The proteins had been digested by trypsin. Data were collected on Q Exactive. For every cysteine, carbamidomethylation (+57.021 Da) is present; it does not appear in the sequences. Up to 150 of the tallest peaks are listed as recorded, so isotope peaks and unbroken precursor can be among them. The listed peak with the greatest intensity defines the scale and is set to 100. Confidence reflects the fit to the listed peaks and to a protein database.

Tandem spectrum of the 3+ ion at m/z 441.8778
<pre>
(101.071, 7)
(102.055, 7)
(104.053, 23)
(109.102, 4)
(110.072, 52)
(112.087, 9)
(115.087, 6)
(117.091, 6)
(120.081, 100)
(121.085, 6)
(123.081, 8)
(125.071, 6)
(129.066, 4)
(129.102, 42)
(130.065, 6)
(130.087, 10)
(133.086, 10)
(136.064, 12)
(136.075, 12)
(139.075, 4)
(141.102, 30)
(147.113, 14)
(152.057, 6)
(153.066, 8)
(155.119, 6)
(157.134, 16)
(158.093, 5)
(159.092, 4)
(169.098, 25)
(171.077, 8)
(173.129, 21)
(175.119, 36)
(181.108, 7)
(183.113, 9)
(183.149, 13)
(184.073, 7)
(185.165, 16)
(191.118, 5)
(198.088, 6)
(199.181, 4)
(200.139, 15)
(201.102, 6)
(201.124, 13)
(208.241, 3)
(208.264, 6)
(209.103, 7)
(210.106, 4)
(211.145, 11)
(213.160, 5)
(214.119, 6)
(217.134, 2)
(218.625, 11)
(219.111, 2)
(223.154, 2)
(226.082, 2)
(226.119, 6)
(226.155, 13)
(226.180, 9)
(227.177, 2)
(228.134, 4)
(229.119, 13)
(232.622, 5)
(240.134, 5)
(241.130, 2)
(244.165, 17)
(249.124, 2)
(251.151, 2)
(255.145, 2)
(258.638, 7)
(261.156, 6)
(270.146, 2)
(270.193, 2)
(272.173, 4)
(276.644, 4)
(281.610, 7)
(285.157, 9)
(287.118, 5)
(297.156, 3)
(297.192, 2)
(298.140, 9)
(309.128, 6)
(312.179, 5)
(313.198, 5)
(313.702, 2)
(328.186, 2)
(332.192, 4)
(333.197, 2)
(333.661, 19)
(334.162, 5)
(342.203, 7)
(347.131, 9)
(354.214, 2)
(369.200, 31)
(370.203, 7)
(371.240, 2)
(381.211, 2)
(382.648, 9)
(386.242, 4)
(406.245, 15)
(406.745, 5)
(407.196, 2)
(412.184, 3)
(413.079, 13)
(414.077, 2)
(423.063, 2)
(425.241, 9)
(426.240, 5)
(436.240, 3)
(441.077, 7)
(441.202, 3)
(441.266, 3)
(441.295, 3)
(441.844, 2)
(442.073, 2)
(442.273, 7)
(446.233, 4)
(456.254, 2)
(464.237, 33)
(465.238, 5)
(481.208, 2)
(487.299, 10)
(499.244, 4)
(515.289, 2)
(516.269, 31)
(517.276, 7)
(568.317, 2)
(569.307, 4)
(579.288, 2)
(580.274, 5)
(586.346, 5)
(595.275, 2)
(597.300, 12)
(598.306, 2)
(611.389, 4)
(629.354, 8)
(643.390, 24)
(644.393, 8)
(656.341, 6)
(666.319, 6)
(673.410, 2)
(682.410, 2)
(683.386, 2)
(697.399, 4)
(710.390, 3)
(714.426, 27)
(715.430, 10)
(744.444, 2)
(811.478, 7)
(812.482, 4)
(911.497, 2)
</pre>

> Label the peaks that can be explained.
175.119: y1 +R; 312.179: y2 +H; 369.200: y3 +G; 516.269: y4 +F; 258.638: y4^2; 629.354: y5 +L; 158.093: y1-NH3; 499.244: y4-NH3; 169.098: b2-NH3; 412.184: b4-NH3; 597.300: b6-H3PO4; 710.390: b7-H3PO4; 272.173: a3; 102.055: imm E; 110.072: imm H; 112.087: imm R-NH3; 120.081: imm F; 121.085: imm F isotope; 370.203: y3 isotope; 517.276: y4 isotope; 598.306: b6-H3PO4 isotope

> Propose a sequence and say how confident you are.
KGNES(ph)VLFGHR
ID confidence: firm, 98%

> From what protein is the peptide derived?
Phosphoserine phosphatase (NCU06554, Q1K8F2), residues 50 to 60.

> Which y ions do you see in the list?
y1, y2, y3, y4 and y5.